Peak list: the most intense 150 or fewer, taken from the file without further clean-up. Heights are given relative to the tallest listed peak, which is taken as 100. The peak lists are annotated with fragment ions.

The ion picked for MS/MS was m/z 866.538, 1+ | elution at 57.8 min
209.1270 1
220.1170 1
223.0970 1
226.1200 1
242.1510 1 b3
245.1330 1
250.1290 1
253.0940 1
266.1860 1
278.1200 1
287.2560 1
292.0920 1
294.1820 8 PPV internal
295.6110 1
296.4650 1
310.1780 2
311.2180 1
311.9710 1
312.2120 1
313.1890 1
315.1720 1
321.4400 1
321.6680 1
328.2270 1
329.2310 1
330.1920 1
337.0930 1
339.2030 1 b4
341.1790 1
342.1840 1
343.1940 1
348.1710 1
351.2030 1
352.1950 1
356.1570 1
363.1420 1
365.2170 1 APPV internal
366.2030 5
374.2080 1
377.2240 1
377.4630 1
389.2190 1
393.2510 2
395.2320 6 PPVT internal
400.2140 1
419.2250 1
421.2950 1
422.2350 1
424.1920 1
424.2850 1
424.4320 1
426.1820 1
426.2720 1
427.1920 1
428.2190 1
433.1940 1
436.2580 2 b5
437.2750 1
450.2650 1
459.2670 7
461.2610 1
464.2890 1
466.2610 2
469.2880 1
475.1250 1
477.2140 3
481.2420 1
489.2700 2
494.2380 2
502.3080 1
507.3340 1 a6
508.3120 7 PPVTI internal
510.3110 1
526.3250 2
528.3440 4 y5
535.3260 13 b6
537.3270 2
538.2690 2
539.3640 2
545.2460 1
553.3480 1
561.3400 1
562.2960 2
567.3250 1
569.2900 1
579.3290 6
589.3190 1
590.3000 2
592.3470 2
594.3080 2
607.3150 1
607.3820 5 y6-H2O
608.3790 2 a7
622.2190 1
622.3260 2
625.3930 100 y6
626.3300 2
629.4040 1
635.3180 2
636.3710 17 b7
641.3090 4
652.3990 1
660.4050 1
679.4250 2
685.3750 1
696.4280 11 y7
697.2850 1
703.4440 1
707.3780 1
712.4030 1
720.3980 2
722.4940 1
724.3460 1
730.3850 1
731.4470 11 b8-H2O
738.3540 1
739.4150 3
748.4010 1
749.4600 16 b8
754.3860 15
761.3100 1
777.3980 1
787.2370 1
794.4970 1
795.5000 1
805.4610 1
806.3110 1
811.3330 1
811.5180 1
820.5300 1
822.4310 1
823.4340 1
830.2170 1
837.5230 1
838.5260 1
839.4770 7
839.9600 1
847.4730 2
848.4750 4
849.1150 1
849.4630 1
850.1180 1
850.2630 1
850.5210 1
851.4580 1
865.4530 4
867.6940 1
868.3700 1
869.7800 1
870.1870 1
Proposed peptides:
* GLAPPVTIV	very strong, 99%
Modified residues: none
Share of listed intensity explained: 56%
Backbone bonds with an ion: 7 of 8
Protein match: Aryl hydrocarbon receptor nuclear translocator (ARNT, P27540)
Position in protein: 604-612
Taxon: Homo sapiens
Order not shown by the fragments: G1-L2

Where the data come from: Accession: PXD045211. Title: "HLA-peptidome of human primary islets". The biological source of the sample is Homo sapiens. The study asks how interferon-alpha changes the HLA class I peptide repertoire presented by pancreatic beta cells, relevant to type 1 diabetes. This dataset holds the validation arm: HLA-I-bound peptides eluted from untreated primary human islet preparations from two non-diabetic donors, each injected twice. The sample: material: pancreatic islets; clinical group: non-diabetic donor; treatment: none (untreated); extract: HLA class I-bound peptides (W6/32 immunoprecipitation). The peptides were analyzed without enzymatic digestion. Note that the instrument was timsTOF SCP.